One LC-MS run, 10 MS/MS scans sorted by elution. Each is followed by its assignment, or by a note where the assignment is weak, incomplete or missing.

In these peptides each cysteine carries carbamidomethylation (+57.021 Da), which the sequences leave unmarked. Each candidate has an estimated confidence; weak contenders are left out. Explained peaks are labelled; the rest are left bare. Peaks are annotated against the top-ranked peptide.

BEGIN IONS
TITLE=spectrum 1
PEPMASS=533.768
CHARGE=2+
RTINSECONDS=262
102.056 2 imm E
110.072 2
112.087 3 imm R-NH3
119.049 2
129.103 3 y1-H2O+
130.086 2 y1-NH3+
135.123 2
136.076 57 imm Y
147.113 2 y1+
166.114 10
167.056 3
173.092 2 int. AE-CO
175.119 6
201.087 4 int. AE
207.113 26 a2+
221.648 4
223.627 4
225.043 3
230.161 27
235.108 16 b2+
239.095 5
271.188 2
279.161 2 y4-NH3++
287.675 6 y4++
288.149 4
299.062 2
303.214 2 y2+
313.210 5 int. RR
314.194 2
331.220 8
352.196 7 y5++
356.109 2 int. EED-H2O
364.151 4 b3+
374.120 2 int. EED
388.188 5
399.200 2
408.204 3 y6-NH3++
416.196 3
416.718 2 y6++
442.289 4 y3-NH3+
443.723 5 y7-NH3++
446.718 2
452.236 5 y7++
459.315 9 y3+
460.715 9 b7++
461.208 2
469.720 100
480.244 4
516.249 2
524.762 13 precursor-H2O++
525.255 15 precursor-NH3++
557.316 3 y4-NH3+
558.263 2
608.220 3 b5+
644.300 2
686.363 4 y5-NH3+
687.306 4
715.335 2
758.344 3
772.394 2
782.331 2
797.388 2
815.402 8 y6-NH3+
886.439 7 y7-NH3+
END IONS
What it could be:
1) YAEEDRRK [0.99]
Formula: C44H71N15O16
Theoretical neutral mass: 1065.5203 Da
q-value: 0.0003

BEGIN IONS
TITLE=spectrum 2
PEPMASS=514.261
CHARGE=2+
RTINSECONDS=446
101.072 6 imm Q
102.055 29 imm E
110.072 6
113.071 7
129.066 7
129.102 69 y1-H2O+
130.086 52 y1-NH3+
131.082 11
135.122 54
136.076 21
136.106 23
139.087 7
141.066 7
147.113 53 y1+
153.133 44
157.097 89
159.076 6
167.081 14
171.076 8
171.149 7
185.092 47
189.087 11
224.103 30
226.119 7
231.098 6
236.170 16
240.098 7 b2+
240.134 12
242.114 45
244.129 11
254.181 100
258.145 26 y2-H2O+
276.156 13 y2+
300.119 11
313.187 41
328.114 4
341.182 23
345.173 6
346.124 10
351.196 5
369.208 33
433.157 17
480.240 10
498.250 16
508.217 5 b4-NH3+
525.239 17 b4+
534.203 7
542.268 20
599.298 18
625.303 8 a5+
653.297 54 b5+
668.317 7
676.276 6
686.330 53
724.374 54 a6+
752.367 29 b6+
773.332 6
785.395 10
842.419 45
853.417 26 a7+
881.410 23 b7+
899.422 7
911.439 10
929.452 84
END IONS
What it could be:
1) [Gln->pyro-Glu]-QQREQVEK [0.75]

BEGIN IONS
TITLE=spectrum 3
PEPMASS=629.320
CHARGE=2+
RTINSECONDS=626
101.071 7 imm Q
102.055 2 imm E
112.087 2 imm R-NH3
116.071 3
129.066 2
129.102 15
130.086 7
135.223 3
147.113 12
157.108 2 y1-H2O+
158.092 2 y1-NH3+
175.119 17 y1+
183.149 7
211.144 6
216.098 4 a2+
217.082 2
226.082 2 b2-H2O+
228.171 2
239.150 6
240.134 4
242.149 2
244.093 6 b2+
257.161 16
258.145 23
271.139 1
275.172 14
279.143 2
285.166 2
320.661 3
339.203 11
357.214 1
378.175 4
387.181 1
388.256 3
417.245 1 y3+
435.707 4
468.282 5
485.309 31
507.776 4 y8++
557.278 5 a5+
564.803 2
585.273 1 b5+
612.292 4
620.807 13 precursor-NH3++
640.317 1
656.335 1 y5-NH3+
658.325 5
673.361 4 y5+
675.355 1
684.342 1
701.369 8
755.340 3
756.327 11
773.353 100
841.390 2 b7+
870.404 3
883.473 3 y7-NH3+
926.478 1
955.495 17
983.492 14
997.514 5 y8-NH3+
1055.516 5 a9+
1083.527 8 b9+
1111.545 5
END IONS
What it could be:
1) NENARQQLER [0.65]

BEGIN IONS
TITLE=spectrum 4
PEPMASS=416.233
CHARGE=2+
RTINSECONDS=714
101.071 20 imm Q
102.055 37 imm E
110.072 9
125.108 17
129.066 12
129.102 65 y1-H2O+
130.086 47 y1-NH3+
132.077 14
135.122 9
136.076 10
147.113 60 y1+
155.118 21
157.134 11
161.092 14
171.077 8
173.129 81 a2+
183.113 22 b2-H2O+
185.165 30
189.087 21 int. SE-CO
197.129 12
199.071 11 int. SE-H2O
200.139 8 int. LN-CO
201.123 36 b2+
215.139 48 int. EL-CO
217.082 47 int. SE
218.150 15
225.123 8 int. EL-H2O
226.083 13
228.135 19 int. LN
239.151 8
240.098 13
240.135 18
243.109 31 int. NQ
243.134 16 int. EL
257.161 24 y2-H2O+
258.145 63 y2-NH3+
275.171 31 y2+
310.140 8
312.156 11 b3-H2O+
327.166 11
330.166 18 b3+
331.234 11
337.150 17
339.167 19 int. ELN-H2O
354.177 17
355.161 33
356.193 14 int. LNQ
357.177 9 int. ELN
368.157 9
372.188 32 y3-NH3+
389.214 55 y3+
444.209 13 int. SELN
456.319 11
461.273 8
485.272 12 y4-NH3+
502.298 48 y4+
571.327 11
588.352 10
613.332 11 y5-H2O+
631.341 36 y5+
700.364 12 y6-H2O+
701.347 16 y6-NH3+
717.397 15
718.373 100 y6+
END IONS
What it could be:
1) LSELNQK [0.98]
Formula: C35H62N10O13
Theoretical neutral mass: 830.4498 Da
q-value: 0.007

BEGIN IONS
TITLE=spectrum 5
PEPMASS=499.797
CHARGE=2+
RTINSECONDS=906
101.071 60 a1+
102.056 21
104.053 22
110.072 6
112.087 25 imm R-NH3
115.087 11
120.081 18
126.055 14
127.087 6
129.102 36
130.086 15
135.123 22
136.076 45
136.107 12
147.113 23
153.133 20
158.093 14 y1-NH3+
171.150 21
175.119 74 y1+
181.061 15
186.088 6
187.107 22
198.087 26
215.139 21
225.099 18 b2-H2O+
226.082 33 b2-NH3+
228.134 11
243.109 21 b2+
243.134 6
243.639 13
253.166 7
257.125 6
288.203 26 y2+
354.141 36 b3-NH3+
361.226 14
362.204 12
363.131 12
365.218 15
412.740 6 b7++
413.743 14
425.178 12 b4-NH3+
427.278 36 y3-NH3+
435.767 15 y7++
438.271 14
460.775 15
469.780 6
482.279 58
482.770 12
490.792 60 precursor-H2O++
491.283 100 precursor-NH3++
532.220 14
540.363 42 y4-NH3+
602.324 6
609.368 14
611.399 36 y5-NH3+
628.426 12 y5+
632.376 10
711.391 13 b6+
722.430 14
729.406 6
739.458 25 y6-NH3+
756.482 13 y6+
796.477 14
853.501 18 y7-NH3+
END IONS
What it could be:
1) QNQALRLR [0.90]
Formula: C41H75N17O12
Theoretical neutral mass: 997.5781 Da
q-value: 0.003

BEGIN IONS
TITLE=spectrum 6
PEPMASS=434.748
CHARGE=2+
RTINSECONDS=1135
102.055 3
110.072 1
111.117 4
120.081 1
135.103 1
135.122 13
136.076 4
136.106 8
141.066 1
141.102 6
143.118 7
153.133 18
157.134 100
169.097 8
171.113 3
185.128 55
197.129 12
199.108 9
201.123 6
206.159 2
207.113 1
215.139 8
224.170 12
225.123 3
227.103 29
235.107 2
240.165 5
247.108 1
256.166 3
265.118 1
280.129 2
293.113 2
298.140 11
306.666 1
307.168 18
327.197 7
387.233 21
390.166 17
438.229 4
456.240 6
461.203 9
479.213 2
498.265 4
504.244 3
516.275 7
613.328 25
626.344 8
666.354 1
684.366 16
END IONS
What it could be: none found

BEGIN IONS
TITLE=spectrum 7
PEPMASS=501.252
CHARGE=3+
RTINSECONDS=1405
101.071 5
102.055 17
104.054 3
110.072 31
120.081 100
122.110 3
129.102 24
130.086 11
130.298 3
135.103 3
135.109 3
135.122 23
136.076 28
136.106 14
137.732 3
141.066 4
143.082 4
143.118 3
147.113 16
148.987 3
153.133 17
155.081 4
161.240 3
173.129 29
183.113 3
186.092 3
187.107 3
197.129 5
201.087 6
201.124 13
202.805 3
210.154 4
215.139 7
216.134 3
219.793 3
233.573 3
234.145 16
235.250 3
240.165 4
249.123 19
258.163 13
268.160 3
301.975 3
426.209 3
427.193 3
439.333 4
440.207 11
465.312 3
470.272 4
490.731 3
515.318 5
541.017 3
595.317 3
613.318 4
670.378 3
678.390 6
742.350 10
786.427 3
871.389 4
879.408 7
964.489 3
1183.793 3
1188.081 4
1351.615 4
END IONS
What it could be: unidentified

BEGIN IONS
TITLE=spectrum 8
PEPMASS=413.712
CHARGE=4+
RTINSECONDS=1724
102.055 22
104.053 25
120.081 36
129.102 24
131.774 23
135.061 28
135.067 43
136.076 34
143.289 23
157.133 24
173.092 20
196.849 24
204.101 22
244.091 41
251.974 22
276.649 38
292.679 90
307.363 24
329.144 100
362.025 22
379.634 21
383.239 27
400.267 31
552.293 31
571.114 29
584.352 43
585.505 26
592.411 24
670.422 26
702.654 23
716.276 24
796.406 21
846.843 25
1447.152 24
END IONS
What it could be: not identified

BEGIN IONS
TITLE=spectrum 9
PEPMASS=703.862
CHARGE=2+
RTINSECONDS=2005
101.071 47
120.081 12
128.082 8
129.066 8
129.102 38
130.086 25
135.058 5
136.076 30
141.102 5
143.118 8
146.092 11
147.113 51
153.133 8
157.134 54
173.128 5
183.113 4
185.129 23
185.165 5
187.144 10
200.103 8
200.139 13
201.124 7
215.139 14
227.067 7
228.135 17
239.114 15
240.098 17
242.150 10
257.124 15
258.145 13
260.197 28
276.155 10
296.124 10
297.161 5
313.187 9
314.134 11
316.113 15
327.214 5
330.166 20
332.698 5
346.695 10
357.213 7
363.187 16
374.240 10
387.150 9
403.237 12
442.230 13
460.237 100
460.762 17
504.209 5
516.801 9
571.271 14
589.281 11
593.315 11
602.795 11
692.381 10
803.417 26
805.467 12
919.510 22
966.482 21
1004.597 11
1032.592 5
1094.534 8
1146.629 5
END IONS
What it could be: no peptide assigned

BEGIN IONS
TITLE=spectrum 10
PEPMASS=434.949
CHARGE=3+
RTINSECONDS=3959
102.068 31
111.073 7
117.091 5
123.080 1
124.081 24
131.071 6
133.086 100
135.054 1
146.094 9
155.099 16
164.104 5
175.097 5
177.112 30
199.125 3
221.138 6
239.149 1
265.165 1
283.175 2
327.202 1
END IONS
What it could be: none found

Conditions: Organism: Mus musculus. Experimental condition: treatment: germ-free. Proteolytic enzyme: trypsin. The method of fragmentation was HCD.